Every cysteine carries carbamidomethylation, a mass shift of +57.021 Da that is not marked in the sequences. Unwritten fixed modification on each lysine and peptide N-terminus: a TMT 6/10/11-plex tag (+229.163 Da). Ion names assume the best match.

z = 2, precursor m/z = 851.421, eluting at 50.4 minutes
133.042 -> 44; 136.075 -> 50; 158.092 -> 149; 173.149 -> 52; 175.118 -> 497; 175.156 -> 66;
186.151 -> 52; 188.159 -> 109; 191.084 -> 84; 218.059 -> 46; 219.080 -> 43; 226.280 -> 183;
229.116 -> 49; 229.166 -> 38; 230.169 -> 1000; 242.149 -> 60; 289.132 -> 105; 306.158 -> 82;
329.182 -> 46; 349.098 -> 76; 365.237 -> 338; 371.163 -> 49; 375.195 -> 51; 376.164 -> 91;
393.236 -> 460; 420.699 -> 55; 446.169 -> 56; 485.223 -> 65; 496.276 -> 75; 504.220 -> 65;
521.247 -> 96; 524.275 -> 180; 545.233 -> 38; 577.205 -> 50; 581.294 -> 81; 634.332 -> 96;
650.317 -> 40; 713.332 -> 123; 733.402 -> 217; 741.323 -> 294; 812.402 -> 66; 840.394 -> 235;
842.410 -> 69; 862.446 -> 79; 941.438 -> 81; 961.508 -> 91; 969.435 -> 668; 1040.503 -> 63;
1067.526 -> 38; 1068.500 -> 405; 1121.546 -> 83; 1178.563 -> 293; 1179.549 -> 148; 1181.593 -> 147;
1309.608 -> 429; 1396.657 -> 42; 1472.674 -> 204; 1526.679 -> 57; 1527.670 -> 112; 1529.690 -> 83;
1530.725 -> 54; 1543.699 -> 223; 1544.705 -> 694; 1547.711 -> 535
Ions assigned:
* 133.042 = imm C(cam)
* 136.075 = imm Y
* 158.092 = y1-NH3
* 175.118 = y1
* 191.084 = SM-CO internal
* 218.059 = GC internal
* 219.080 = SM internal
* 229.116 = VE internal
* 230.169 = cleaved tag
* 242.149 = LQ internal
* 289.132 = y2-NH3
* 306.158 = y2
* 329.182 = LQS internal
* 349.098 = MGC internal
* 365.237 = a1
* 376.164 = y3-NH3
* 393.236 = b1
* 446.169 = GCVE internal
* 496.276 = a2
* 504.220 = y4-NH3
* 521.247 = y4
* 524.275 = b2
* 581.294 = b3
* 634.332 = y5
* 713.332 = a4
* 733.402 = y6
* 741.323 = b4
* 812.402 = a5
* 840.394 = b5
* 842.410 = p-H2O 2+
* 862.446 = y7
* 941.438 = a6
* 961.508 = y8
* 969.435 = b6
* 1040.503 = a7
* 1068.500 = b7
* 1121.546 = y9
* 1178.563 = y10
* 1181.593 = b8
* 1309.608 = y11
* 1396.657 = b10
Proposed peptide: YMGCVEVLQSMR
Probability correct: 99%
Other candidates: n/a
Chemical formula: C69[13C]4H121N18[15N]O21S3 | Calculated monoisotopic mass: 1700.8251 Da | Backbone bonds with an ion: 10 of 11 | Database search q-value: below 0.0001 | Measured neutral mass: 1700.827 Da

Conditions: Biological source: Homo sapiens. Sample details: strain: SaOS-2; material: osteosarcoma cells; tmt mix: MST4 overexpression and empty vector control, three replicates each. Enzyme used for proteolysis: trypsin. Instrument and fragmentation method: Orbitrap Fusion, HCD.